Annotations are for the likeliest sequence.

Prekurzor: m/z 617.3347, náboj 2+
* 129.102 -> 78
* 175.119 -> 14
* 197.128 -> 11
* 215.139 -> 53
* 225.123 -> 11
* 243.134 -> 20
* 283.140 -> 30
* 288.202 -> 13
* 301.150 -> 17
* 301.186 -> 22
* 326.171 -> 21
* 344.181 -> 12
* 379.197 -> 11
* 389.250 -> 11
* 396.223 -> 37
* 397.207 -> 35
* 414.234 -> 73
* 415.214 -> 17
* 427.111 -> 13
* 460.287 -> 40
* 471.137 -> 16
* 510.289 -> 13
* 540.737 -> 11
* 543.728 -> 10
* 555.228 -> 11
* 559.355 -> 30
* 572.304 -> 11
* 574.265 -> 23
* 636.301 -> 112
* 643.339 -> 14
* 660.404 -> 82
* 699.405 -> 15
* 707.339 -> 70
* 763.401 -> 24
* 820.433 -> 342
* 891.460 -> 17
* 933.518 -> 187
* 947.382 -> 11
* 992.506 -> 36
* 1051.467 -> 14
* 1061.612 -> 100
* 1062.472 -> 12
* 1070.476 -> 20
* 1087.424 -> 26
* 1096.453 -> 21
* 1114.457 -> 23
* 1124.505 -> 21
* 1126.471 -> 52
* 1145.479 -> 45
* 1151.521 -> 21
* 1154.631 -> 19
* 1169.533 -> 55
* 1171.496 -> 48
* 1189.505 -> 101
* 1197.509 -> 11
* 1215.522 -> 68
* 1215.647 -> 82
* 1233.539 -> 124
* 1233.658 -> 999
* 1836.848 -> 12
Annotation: y7+ (820.433), y8+ +L (933.518), b3+ +KDG (301.150), b4+ +L (414.234), y1-H2O+ (129.102), b3-H2O+ (283.140), b4-H2O+ (396.223), b4-NH3+ (397.207), prec+ (1233.658)
Leading candidate: KDGLRM[Oxidation]DAAIK
How sure: 0.60

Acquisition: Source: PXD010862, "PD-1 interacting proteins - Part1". The origin of the sample is Mus musculus. Sample conditions: material: CD4+ effector T cells; extract: Strep-Tactin affinity purification of PD-1 complexes. The proteins were cleaved with trypsin. Spectra were acquired on Orbitrap Fusion Lumos. Processing: isotope clusters collapsed and converted to charge 1; other peaks left as measured.